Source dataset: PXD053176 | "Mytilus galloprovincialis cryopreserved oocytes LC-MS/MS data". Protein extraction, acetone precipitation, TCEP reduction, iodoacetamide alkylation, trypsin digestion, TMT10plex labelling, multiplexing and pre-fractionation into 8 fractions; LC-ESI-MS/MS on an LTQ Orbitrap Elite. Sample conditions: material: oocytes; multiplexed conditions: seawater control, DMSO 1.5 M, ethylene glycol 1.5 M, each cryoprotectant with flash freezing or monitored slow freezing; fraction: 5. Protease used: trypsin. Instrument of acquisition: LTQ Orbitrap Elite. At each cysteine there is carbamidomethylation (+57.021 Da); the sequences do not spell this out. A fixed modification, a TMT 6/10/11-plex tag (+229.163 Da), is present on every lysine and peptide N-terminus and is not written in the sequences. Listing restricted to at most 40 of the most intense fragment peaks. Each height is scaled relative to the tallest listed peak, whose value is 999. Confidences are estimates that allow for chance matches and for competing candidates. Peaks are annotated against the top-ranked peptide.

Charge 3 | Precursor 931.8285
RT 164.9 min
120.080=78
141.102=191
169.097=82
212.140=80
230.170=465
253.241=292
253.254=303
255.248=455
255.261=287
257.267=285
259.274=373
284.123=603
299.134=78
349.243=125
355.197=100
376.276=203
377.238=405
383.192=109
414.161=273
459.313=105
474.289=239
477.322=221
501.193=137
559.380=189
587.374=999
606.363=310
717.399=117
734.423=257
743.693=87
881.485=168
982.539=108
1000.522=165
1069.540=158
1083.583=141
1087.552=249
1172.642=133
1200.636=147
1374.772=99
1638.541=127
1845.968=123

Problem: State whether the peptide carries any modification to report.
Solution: No modification to report.

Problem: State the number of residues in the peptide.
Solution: Number of residues: 21.

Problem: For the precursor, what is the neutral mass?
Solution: 2792.464 Da. Working: subtract the proton mass 1.00728 from the m/z, then multiply by 3.

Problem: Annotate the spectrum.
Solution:
120.080	Imm-F
141.102	int(PA-CO)
169.097	int(PA)
230.170	whole tag
284.123	int(PAD)
299.134	int(PSN)
349.243	a1
376.276	y1
377.238	b1
383.192	int(PADV)
414.161	int(PSND)
459.313	y2-H2O
474.289	b2
477.322	y2
501.193	int(PSNDS)
559.380	a3
587.374	b3
606.363	y3
717.399	y4-NH3
734.423	y4
881.485	y5
982.539	y6
1000.522	b7
1069.540	b8-H2O
1083.583	y7
1087.552	b8
1172.642	a9
1200.636	b9

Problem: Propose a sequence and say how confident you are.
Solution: FPIPSNDSLPADVQTTFQETK 0.99

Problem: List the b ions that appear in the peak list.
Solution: b1, b2, b3, b7, b8 and b9.